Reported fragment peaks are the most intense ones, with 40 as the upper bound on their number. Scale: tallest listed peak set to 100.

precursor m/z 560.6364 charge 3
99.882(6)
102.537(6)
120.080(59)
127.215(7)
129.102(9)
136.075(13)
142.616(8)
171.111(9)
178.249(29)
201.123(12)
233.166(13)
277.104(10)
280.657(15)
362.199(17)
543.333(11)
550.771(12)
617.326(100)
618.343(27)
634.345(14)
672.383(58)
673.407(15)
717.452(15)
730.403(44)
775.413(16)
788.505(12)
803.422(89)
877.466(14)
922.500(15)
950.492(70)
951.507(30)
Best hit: RPIASFMFLGPTGTGK, very likely
PTMs: none
Monoisotopic mass: 1678.8865 Da
Explained intensity: 66%
Bonds covered: 6 of 15
Observed mass: 1678.887 Da
Explained peaks: imm(F) at 120.08, y1-H2O at 129.10, int. LG at 171.11, y6 2+ at 280.66, y4 at 362.20, y7 at 617.33, b6 at 672.38, y8 at 730.40, b7 at 803.42, y9 at 877.47, a8 at 922.50, b8 at 950.49

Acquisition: Recorded for this sample: organism: Saccharomyces cerevisiae. Protease for the digest: trypsin. The technique used to fragment the peptides was HCD.